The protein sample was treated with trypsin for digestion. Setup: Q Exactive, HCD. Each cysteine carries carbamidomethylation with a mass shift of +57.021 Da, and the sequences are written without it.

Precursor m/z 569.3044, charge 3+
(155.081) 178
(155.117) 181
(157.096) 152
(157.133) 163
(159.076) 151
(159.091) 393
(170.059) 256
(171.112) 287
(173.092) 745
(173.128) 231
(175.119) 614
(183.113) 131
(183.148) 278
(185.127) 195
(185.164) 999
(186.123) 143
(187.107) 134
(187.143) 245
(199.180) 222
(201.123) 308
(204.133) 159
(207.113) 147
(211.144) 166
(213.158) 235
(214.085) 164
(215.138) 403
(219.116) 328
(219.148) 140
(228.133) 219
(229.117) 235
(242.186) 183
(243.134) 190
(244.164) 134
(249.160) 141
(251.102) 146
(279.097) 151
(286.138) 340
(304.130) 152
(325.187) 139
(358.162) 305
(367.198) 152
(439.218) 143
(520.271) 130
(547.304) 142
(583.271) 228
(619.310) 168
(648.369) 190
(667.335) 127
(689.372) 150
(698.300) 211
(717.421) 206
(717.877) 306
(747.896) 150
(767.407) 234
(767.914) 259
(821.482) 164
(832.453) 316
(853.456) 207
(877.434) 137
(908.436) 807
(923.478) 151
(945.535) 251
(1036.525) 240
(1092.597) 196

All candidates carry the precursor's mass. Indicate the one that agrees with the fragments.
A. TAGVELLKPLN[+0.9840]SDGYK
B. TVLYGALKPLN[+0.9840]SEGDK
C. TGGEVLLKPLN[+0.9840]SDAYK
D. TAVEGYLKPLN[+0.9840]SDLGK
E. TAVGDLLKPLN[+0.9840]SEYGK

(E)
The counts of b and y ions that match are 4 for A, 1 for B, 5 for C, 4 for D and 10 for E.

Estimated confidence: 99%
Peak labels:
y8: 908.44
b2: 173.09
int(GDL): 286.14
y13(2+): 717.88
y14(2+) isotope: 767.91
y9: 1036.53
y14(2+): 767.41
y5: 583.27
int(AVG): 228.13
y6: 698.30
precursor(2+): 853.46
b2-H2O: 155.08
y2: 204.13
y3: 367.20
y12(2+): 689.37
y2-H2O: 186.12
a3: 244.16
y2-NH3: 187.11